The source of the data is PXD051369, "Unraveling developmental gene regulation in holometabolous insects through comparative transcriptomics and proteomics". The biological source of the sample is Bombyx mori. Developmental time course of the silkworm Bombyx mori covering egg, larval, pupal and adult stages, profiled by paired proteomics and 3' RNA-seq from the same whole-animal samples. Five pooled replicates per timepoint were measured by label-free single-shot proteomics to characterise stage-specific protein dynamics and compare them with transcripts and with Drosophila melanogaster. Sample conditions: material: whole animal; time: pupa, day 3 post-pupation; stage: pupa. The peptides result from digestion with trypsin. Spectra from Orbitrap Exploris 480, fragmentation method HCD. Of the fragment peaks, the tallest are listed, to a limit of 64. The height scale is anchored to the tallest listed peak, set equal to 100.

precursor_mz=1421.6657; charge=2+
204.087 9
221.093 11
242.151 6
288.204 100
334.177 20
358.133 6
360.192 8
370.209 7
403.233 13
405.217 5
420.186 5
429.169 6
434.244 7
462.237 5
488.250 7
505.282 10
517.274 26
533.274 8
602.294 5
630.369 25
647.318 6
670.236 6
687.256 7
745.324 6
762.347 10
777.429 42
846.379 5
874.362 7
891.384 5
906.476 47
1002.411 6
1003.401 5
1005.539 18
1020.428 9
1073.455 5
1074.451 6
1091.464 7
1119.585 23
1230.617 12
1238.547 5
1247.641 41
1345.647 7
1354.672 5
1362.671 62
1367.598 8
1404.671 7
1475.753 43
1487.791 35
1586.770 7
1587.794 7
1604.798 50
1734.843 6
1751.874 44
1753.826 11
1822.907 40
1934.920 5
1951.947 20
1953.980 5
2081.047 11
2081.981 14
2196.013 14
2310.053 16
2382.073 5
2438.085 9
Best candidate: YGLAGANDEEAFEIDQNVEFLNDIR 99%
Precursor mass error: +2.6 ppm
Explained intensity: 83%
Cleavages seen: 22 of 24
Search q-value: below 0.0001
Protein: glutathione transferase (GST sigma, Q5CCJ4)
Protein positions: 75-99
Species: Bombyx mori
Measured neutral mass: 2841.317 Da
Marked peaks: {"y2": 288.204, "y11": 1362.671, "y13": 1604.798, "y7": 906.476, "y14": 1751.874, "y12": 1475.753, "y6": 777.429, "y10": 1247.641, "y15": 1822.907, "y4": 517.274, "y5": 630.369, "y9": 1119.585, "y16": 1951.947, "b3": 334.177, "y8": 1005.539, "y19": 2310.053, "y18": 2196.013, "y3": 403.233, "y10-NH3": 1230.617, "b2": 221.093, "a6": 505.282, "b8": 762.347, "b10": 1020.428, "b6": 533.274, "b13": 1367.598, "y13-NH3": 1587.794, "y11-NH3": 1345.647, "y13-H2O": 1586.770, "b11": 1091.464, "b9-NH3": 874.362, "a5": 434.244, "y14-NH3": 1734.843, "b7": 647.318, "int GLA": 242.151, "b8-NH3": 745.324, "b10-H2O": 1002.411, "b11-NH3": 1074.451, "y16-NH3": 1934.920, "b10-NH3": 1003.401, "b4": 405.217, "b9": 891.384, "b11-H2O": 1073.455, "b5": 462.237, "b12": 1238.547}